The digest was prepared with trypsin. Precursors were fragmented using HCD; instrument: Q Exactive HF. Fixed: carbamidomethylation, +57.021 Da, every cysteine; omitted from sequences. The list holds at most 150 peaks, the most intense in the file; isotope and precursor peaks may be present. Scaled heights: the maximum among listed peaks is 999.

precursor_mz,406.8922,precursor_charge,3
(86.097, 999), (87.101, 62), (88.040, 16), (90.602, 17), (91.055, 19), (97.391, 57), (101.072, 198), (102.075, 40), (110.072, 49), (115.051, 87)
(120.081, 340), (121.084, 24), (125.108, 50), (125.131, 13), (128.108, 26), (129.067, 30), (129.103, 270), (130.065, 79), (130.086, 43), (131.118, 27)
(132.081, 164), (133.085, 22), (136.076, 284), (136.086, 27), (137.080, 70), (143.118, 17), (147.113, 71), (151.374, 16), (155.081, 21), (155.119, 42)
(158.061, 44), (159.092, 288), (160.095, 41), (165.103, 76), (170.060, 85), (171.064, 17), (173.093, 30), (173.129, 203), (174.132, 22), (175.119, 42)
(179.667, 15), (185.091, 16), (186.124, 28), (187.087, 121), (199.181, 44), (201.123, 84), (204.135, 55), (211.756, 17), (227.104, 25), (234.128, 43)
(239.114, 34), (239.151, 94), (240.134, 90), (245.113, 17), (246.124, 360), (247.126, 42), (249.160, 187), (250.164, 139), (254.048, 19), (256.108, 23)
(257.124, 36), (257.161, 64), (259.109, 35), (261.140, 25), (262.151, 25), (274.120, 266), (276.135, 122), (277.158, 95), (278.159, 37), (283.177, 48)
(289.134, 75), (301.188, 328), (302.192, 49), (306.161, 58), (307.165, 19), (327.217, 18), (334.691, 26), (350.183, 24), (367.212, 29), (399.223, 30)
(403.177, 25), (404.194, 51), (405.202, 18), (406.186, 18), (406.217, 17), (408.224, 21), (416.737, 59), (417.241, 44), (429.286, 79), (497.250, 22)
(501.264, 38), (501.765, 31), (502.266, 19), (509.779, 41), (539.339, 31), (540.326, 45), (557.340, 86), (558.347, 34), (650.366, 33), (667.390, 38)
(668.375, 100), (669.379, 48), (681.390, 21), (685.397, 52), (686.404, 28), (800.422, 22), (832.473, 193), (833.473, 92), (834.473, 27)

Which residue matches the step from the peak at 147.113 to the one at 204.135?
The difference is 57.022, which corresponds to glycine (G), residue mass 57.021.

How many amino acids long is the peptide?
A total of 10 residues.

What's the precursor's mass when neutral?
1217.655 Da, where the mass equals 3 times (m/z − 1.00728).

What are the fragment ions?
147.113 y1, 204.135 y2, 301.188 y3, 429.286 y4, 557.340 y5, 685.397 y6, 832.473 y7, 416.737 y7^2+, 278.159 y7^3+, 509.779 y8^2+, 201.123 b2, 129.103 y1-H2O, 130.086 y1-NH3, 186.124 y2-H2O, 283.177 y3-H2O, 540.326 y5-NH3, 668.375 y6-NH3, 334.691 y6-NH3^2+, 501.264 y8-NH3^2+, 173.129 a2, 155.081 int PG, 246.124 int SW-CO, 256.108 int SW-H2O, 257.124 int QQ, 257.161 int QK, 274.120 int SW, 276.135 int FQ, 404.194 int FQQ, 86.097 immonium L/I, 101.072 immonium Q, 120.081 immonium F, 159.092 immonium W, 87.101 immonium L/I M+1, 102.075 immonium Q M+1, 121.084 immonium F M+1, 160.095 immonium W M+1, 174.132 a2 M+1, 247.126 int SW-CO M+1, 302.192 y3 M+1, 405.202 int FQQ M+1, 417.241 y7^2+ M+1, 501.765 y8-NH3^2+ M+1, 502.266 y8-NH3^2+ M+2, 558.347 y5 M+1, 669.379 y6-NH3 M+1, 686.404 y6 M+1, 833.473 y7 M+1, 834.473 y7 M+2

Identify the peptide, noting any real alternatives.
LSWFQQKPGK
Conf.: 99%
Runners-up: none